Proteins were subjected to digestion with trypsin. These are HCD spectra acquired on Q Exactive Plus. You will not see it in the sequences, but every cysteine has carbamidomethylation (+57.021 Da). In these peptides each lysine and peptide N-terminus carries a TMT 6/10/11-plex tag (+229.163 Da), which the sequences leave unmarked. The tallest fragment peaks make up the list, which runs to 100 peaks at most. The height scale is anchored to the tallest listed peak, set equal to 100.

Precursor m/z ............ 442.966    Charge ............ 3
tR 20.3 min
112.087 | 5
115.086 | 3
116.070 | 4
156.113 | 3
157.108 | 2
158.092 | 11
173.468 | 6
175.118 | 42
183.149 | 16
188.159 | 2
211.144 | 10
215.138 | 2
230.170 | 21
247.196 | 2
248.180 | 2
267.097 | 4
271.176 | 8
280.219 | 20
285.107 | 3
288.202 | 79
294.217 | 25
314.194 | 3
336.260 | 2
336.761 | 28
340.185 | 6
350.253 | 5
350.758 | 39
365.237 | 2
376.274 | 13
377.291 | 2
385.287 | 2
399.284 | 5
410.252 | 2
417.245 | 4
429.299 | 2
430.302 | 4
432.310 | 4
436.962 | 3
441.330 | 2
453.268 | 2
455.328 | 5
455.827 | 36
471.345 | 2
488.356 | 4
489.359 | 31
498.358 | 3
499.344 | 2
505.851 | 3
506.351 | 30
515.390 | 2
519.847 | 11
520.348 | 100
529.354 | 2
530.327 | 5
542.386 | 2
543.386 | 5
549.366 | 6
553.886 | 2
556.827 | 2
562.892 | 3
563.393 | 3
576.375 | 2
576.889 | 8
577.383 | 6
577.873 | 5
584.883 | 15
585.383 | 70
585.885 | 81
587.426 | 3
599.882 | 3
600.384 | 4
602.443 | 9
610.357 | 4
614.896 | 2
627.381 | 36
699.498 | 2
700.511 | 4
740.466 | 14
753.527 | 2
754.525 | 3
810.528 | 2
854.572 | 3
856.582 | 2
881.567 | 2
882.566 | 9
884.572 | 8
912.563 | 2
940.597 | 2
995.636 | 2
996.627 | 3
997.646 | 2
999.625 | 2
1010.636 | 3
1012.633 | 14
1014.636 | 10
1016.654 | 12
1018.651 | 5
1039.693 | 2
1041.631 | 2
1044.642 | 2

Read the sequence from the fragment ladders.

A neutral mass of 1325.876 Da follows from the precursor at m/z 442.966 with charge 3+.

y ladder, starting at 19.018 for water plus a proton, read from the C-terminus:
y1 175.118: +156.100 = R
y2 288.202: +113.084 = L/I
y3 417.245: +129.043 = E
y4 530.327: +113.082 = L/I
y5 627.381: +97.054 = P
y6 740.466: +113.085 = L/I
Remaining mass between the last y ion and MH+: 586.42 = K(+229.16) with the terminal +229.16

Stepping through the b ions from the N-terminus, beginning from a proton (1.007):
b1 587.426: +586.419 = K(+229.16) with the terminal +229.16
b2 700.511: +113.085 = L/I
b? 1039.693: +339.182 = an open gap
Final b -> MH+ less water: 269.18 = perhaps L/I + R (order unknown)

The sequence assigned to this spectrum is KLPLELR, and its computed mass is 1325.880 Da. The steps do not tell L from I, so the letters chosen there are not shown by the ladders.

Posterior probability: 0.90
Not ruled out: KLPIELR (confidence 0.05)
Peak annotations (best match): immonium R-NH3 = 112.09, y1-H2O = 157.11, y1-NH3 = 158.09, y1 = 175.12, internal LP-CO = 183.15, internal LP = 211.14, intact tag = 230.17, y2-NH3 = 271.18, y2 = 288.20, b1^2 = 294.22, y5^2 = 314.19, internal PLE = 340.19, b2^2 = 350.76, b3^2 = 399.28, y3 = 417.25, prec-H2O^3 = 436.96, internal LPLE = 453.27, b4^2 = 455.83, b5^2 = 520.35, y4 = 530.33, b6^2 = 576.89, b1 = 587.43, y5-NH3 = 610.36, y5 = 627.38, b2 = 700.51, y6 = 740.47, b5 = 1039.69